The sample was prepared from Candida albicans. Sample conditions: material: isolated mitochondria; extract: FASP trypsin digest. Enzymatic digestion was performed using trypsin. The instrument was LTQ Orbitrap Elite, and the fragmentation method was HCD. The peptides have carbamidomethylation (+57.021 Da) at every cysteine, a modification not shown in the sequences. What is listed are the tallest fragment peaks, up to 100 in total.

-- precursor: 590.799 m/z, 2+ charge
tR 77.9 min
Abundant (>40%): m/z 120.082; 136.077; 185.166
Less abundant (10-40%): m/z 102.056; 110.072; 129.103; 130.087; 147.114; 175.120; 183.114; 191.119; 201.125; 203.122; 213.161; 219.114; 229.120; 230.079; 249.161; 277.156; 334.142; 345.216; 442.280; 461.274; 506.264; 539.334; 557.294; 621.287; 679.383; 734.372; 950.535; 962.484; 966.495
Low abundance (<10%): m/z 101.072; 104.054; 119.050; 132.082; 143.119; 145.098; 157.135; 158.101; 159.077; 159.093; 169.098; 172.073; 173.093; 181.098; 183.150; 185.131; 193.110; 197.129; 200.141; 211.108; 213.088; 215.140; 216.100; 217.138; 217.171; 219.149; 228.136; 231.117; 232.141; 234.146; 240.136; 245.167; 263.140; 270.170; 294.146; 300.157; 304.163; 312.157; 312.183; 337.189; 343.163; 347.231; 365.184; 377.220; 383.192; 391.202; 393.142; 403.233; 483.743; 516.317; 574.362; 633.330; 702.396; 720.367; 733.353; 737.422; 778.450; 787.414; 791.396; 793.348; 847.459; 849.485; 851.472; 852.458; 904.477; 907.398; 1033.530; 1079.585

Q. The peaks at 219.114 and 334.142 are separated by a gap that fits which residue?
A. The separation is 115.028, consistent with aspartate (D) at residue mass 115.027.

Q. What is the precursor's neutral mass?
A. 1179.583 Da [(m/z − 1.00728) × 2].

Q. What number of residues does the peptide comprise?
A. Number of residues: 10.

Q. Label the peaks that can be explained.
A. 102.056 (Imm-E), 120.082 (Imm-F), 175.120 (y_1), 191.119 (a_2), 219.114 (b_2), 300.157 (int ADL), 334.142 (b_3), 377.220 (y_3), 506.264 (y_4), 621.287 (y_5), 734.372 (y_6), 847.459 (y_7), 962.484 (y_8), 1033.530 (y_9)

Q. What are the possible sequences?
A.
1) FADLIDETTR (high, 99%)
Another precursor seems to contribute: VLDNYINLSK, 2+, precursor 589.83. Ions: 147.114 (y_1), 213.161 (b_2), 234.146 (y_2), 347.231 (y_3), 461.274 (y_4), 574.362 (y_5), 737.422 (y_6), 851.472 (y_7), 966.495 (y_8), 1079.585 (y_9)